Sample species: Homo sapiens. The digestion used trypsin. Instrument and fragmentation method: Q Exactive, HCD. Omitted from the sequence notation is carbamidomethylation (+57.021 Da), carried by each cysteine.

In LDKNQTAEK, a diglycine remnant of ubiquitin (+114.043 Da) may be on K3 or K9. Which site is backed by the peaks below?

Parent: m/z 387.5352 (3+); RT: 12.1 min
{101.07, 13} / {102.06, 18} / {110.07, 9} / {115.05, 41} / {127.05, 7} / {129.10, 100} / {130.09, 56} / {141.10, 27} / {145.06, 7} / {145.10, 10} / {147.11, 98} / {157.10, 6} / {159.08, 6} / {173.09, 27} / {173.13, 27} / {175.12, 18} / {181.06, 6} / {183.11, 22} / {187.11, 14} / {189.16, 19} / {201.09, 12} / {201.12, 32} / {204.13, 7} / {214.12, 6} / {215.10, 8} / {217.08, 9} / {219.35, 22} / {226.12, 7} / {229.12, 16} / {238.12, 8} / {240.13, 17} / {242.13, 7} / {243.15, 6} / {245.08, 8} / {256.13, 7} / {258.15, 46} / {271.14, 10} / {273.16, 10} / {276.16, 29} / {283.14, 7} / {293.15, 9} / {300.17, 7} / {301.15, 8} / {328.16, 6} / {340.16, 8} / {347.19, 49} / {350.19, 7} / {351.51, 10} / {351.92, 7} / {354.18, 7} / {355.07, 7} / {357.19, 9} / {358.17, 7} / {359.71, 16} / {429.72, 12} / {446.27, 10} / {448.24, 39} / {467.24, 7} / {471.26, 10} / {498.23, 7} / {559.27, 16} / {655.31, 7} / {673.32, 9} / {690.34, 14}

K3 fits y1 at 147.11, y3 at 347.19 and y4 at 448.24; the alternative, K9, fails to. It is on K3, making the peptide LDK[GG]NQTAEK.

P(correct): 0.99
Fragment assignments: 101.07 is imm(Q); 102.06 is imm(E); 129.10 is y1-18; 130.09 is y1-17; 147.11 is y1; 201.12 is a2; 229.12 is b2; 258.15 is y2-18; 276.16 is y2; 283.14 is int. QTA-18; 293.15 is b4^2; 301.15 is int. QTA; 347.19 is y3; 357.19 is b5^2; 448.24 is y4; 471.26 is b3; 559.27 is y5-17; 673.32 is y6-17; 690.34 is y6